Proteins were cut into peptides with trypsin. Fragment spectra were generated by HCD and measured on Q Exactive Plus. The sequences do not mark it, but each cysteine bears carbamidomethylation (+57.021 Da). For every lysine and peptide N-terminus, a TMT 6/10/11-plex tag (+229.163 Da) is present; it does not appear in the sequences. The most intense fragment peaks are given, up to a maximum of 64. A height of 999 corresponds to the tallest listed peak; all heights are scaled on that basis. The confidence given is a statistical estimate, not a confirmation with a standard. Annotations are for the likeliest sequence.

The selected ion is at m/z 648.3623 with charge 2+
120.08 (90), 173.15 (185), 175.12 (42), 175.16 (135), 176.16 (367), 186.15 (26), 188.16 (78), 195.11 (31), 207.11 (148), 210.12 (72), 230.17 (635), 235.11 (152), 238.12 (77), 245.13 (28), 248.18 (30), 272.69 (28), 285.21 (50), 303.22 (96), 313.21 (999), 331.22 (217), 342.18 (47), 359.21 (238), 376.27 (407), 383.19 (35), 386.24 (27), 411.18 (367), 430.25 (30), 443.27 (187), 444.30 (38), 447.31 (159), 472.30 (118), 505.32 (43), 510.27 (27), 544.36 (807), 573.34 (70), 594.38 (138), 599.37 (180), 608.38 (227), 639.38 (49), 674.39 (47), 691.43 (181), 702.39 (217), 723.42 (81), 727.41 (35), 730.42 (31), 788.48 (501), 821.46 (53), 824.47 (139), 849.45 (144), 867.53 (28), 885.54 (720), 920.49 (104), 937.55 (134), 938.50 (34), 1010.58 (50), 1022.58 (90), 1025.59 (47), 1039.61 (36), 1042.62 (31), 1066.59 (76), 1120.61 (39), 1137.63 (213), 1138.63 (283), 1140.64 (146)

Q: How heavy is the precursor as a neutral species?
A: From (m/z − 1.00728) × 2 we get 1294.710 Da.

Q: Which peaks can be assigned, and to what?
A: 376.27 [y1], 447.31 [y2], 544.36 [y3], 691.43 [y4], 788.48 [y5], 885.54 [y6], 443.27 [y6(2+)], 411.18 [b1], 383.19 [a1], 599.37 [parent-H3PO4(2+)], 342.18 [PPF internal], 510.27 [PPFPA internal], 120.08 [imm. F], 230.17 [intact tag]

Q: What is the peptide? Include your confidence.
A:
#1 T(ph)PPFPAK - 99%
Further peaks fit a co-eluting peptide: ELTEFAK, 2+, precursor 648.39. Ions: 472.30 [b2], 573.34 [b3], 594.38 [y3], 702.39 [b4], 723.42 [y4], 824.47 [y5], 849.45 [b5], 920.49 [b6], 937.55 [y6]